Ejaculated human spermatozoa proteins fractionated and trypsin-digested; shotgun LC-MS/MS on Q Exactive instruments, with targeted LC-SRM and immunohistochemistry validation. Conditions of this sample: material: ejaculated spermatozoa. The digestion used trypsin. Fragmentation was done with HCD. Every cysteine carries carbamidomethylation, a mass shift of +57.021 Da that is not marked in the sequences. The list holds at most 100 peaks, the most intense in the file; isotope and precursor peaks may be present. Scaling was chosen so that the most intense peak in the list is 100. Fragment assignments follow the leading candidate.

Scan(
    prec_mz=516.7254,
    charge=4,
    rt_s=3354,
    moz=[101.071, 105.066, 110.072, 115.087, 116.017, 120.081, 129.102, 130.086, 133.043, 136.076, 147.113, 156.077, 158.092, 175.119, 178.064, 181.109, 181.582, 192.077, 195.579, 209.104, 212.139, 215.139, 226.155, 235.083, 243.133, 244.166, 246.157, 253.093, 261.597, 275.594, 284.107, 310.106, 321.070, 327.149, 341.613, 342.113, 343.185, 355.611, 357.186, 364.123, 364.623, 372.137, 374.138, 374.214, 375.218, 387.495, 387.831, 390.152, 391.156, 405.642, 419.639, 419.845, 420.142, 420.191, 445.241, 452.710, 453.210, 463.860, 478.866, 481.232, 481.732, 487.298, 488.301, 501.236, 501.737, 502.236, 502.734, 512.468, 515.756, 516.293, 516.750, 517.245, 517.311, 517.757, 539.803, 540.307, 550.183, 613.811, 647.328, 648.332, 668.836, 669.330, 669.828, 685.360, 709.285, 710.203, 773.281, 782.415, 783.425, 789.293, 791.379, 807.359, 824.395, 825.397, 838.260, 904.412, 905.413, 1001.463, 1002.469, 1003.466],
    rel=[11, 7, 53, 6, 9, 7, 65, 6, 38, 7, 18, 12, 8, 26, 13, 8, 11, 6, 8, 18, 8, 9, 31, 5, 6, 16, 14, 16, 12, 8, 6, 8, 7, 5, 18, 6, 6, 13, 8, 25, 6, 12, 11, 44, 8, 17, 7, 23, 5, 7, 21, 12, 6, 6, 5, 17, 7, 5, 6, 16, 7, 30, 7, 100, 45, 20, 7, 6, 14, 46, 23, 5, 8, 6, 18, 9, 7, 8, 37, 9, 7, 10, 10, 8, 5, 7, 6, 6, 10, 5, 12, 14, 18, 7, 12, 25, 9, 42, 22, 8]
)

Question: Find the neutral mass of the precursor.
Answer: From (m/z − 1.00728) × 4 we get 2062.872 Da.

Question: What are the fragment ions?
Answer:
y1 +R 175.119
y2 +A 246.157
y3 +Q 374.214
y4 +I 487.298
y5 +C 647.328
y6 +C 807.359
y7 +P 904.412
y7^2 452.710
y8 +P 1001.463
y8^2 501.236
y10^2 +PK 613.811
b2 +HN(deam) 253.093
b3 +H 390.152
b3^2 195.579
b4 +C 550.183
b4^2 275.594
b5^2 +C 355.611
b6^2 +Q 419.639
b9^3 +PKP 387.495
b10^3 +P 419.845
b11^2 +C 709.285
b12^2 +C 789.293
y1-17 158.092
y3-17 357.186
y11-17^2 669.330
b2-18 235.083
b3-18 372.137
parent-17^4 512.468
int. PK 226.155
int. CC 321.070
immonium Q 101.071
immonium H 110.072
immonium C(cam) 133.043
y3 13C 375.218
b9^3 13C 387.831
b3 13C 391.156
b6^2 13C 420.142
y7^2 13C 453.210
y4 13C 488.301
y8^2 13C 501.737
y8^2 13C2 502.236
y8^2 13C3 502.734
y5 13C 648.332
y11-17^2 13C 669.828
y7 13C 905.413
y8 13C 1002.469
y8 13C2 1003.466

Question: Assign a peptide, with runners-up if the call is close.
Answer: HN(deam)HCCQPKPPCCIQAR
Probability: 0.99

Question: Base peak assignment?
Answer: The ion observed at m/z 501.236 is y8^2. It represents the last 8 residues (PPCCIQAR), charge 2+.

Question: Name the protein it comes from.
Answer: Sperm mitochondrial-associated cysteine-rich protein (SMCP, P49901), residues 55 to 70.

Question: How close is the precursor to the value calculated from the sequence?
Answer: Referenced to the computed m/z of 516.7249, the error is +0.9 ppm.

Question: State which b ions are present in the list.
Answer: b2, b3, b4, b5, b6, b9, b10, b11 and b12.